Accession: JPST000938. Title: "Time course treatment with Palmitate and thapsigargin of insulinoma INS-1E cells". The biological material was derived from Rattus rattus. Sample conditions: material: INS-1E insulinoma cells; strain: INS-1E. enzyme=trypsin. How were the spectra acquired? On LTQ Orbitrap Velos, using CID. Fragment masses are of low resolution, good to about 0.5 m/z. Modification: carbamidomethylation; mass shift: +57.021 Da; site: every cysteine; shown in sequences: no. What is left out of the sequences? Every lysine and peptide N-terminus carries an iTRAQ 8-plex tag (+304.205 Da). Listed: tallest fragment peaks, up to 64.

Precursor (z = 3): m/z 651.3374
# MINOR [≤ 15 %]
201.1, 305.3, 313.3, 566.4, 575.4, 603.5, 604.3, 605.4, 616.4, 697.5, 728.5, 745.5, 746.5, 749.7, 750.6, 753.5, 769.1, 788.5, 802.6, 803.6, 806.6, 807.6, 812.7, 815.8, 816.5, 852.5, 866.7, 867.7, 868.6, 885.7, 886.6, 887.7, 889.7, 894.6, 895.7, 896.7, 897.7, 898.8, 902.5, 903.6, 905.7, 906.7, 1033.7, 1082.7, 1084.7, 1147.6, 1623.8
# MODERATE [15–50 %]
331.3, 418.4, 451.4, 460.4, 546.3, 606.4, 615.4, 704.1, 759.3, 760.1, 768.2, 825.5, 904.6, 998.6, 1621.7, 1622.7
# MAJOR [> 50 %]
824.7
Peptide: LQSIGTENTEEN(deam)RR, strong, 95%
Modified residues: deamidation on N12
Formula: C72[13C]7H134N25[15N]O31
Matched intensity: 43%
Cleavages seen: 9 of 13
Stretches of unproven order: S3-I4, T9-N12
Ion assignments: y2-H2O (313.3); y2 (331.3); b1 (418.4); y7-H2O++ (451.4); y7++ (460.4); b2 (546.3); a3 (605.4); b3-H2O (615.4); y12++ (704.1); b4-H2O (728.5); b4 (746.5); y13-H2O++ or y13-NH3++ (759.3); y13++ (768.2); y6-NH3 (788.5); b12-H2O++ (802.6); b5 (803.6); b6-H2O (886.6); b6-H2O isotope (887.7); b13++ (889.7); b6 (904.6); b6 isotope (905.7); b7 (1033.7); b8 (1147.6); b12 (1621.7); b12 isotope (1622.7)